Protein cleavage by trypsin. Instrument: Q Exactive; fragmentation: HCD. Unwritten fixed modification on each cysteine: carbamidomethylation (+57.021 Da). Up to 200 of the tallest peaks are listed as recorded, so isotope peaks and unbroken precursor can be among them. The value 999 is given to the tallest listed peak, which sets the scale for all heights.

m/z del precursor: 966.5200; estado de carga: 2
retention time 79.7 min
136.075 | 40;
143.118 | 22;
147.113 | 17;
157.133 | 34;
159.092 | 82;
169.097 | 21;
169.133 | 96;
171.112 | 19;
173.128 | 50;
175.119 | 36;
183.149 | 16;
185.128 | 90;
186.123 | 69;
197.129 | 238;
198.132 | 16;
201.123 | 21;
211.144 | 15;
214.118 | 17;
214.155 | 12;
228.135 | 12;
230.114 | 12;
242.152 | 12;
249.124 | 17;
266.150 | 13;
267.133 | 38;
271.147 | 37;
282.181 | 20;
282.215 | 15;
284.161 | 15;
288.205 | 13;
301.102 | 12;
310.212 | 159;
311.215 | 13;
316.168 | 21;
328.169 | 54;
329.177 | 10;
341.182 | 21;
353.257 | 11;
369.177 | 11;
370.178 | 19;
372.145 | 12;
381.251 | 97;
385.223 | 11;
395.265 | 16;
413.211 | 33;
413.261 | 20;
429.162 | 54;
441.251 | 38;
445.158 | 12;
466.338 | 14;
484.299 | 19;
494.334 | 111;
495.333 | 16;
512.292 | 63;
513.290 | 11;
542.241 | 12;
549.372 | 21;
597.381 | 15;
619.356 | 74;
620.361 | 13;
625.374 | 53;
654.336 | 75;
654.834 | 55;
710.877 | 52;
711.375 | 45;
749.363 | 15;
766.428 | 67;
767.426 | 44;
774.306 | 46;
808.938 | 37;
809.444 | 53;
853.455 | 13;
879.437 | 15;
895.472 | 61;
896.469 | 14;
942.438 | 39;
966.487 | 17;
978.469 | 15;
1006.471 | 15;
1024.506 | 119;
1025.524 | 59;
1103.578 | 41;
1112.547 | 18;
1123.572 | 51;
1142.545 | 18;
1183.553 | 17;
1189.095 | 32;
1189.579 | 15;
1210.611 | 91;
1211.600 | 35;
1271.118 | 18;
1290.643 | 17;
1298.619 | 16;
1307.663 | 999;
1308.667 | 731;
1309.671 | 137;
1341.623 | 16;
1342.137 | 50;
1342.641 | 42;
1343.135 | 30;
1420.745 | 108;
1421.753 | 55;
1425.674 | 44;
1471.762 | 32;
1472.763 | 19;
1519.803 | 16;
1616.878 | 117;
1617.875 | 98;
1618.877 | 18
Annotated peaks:
y(1) 175.119
y(2) 288.205
y(5) 619.356
y(6) 766.428
y(7) 895.472
y(8) 1024.506
y(9) 1123.572
y(10) 1210.611
y(11) 1307.663
y(11) 2+ 654.336
y(12) 1420.745
y(12) 2+ 710.877
y(13) 1519.803
y(14) 1616.878
y(14) 2+ 808.938
b(2) 185.128
b(3) 316.168
b(5) 512.292
b(6) 625.374
y(11)-NH3 1290.643
a(2) 157.133
a(6) 597.381
internal-PV-CO 169.133
internal-LP-CO 183.149
internal-PV 197.129
internal-LP 211.144
internal-PSV-H2O 266.150
internal-PSV 284.161
internal-PVL 310.212
internal-MPV 328.169
internal-LMPV 441.251
Y immonium 136.075
internal-PV M+1 198.132
internal-PVL M+1 311.215
y(5) M+1 620.361
y(11) 2+ M+1 654.834
y(12) 2+ M+1 711.375
y(6) M+1 767.426
y(14) 2+ M+1 809.444
y(7) M+1 896.469
y(11) M+1 1308.667
y(11) M+2 1309.671
y(12) M+1 1421.753
y(14) M+1 1617.875
y(14) M+2 1618.877
Candidates, best first:
#1 ALMPVLPSVEEFPYAIR: 99%
Modifications: none
Elemental formula: C91H142N20O24S
Calculated mass: 1931.0227 Da
Error: +1.4 ppm
Residues whose order the peaks leave open: A1-L2, P13-A15